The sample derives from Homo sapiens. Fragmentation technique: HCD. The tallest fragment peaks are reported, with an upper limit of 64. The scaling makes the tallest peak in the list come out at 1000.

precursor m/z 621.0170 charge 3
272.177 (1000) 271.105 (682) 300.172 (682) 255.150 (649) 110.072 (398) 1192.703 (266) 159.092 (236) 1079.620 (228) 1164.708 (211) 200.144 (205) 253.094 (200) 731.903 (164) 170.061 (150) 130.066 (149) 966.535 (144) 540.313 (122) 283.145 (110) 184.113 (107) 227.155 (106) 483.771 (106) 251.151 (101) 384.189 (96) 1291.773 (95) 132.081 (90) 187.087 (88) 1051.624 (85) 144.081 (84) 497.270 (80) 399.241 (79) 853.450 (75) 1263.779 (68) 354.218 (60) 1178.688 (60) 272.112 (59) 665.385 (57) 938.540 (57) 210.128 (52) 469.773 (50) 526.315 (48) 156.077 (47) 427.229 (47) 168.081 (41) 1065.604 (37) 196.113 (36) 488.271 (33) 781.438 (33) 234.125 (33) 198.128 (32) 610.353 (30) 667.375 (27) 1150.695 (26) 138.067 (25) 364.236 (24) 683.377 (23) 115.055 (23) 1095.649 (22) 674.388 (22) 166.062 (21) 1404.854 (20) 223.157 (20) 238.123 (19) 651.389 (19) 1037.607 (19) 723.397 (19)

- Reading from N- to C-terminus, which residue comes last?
  Residue: aspartate (D).

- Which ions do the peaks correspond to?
  y(2) +HD at 271.105, y(3) +I at 384.189, y(4) +L at 497.270, y(5) +I at 610.353, y(7)++ +GW at 427.229, y(8) +L at 966.535, y(8)++ at 483.771, y(11)++ +GWR at 683.377, y(12)++ +P at 731.903, y(12)+++ at 488.271, y(13)++ +V at 781.438, b(2) +WL at 300.172, b(3) +V at 399.241, b(9) at 1065.604, y(2)-H2O at 253.094, y(12)-NH3++ at 723.397, a(2) at 272.177, a(9) at 1037.607, internal-IH-CO at 223.157, internal-IH at 251.151, internal-LIH at 364.236, imm. H at 110.072, imm. W at 159.092

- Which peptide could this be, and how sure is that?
  WLVPGWRLGWILIHD [99%]